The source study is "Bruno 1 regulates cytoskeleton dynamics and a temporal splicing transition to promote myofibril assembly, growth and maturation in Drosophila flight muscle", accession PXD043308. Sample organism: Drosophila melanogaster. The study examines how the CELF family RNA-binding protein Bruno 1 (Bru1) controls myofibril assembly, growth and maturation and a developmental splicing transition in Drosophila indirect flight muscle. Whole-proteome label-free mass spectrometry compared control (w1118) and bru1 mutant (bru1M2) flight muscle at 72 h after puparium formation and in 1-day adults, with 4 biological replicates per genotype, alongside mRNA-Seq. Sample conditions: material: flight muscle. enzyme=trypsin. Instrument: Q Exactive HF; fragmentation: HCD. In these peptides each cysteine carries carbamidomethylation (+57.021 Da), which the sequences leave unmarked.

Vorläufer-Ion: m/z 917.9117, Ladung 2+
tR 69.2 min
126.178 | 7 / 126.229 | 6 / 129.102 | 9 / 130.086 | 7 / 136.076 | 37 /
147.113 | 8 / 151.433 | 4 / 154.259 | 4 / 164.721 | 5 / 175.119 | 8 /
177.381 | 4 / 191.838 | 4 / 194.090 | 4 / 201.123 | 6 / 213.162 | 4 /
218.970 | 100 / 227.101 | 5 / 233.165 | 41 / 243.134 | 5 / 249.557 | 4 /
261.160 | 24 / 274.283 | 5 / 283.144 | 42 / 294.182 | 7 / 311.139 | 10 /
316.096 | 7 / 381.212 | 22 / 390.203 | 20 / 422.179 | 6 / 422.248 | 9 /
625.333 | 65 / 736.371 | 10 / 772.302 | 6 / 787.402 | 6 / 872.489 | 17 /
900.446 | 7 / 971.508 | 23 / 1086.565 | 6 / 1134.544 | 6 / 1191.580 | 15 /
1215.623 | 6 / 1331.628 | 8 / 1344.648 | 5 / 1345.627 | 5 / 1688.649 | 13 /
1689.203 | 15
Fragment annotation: {"y5": 625.33, "a2": 283.14, "immonium Y": 136.08, "y8": 971.51, "y3": 381.21, "y10": 1191.58, "y6-NH3": 736.37, "b2": 311.14, "y1-H2O": 129.10, "y1": 147.11, "y1-NH3": 130.09, "y7": 900.45, "y2": 294.18, "b3-H2O": 422.18, "y9": 1134.54}
Candidate sequences:
1. FYEGM(+15.99)GYAFQPFSFK 0.99
Mods: oxidation on M5
Formula: C90H115N17O23S
Theoretical neutral mass: 1833.8072 Da
Error: +0.9 ppm
Intensity explained: 43%
Backbone bonds with an ion: 9 of 14
Neutral mass: 1833.809 Da
Order not fixed by the main ion series: F1-Y2, E3-M5, F9-Q10, P11-F12